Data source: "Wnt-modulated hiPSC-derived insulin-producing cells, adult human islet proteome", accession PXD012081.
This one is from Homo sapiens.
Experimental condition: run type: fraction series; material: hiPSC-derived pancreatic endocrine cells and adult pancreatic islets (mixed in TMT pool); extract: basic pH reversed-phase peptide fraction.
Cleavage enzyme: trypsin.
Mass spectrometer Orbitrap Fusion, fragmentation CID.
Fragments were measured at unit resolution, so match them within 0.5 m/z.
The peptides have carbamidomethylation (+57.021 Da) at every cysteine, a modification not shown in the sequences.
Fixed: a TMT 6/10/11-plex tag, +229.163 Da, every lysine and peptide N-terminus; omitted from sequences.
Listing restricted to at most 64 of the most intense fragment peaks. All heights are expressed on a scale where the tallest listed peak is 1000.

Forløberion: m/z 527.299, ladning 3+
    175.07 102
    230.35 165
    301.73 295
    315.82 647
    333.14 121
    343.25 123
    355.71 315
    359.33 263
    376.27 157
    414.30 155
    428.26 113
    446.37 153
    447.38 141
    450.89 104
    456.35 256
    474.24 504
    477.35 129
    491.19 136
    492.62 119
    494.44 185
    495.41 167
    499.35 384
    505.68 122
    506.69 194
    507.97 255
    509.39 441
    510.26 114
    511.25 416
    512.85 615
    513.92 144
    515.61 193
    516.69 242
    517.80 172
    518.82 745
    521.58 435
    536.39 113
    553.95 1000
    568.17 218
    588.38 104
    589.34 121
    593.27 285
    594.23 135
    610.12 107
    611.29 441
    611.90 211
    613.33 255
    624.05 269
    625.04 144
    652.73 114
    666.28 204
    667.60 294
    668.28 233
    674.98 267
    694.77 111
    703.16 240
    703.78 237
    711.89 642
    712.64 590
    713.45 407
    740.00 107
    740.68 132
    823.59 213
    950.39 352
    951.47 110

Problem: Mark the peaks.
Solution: {"553.95": "y9^2", "315.82": "b3^2", "474.24": "b2", "611.29": "y10^2", "521.58": "precursor-H2O^3", "950.39": "y8", "593.27": "y5", "674.98": "b9^2", "359.33": "b1", "613.33": "b3-NH3", "568.17": "b7^2", "494.44": "b6^2", "446.37": "y4", "594.23": "y5 13C", "333.14": "y3", "428.26": "y4-H2O", "951.47": "y8 13C", "175.07": "y1"}

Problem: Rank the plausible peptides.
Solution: EDRPLFFLTGR
Chance of being right: 0.99

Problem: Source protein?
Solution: Protein GREB1 (GREB1, Q4ZG55), residues 1937 to 1947.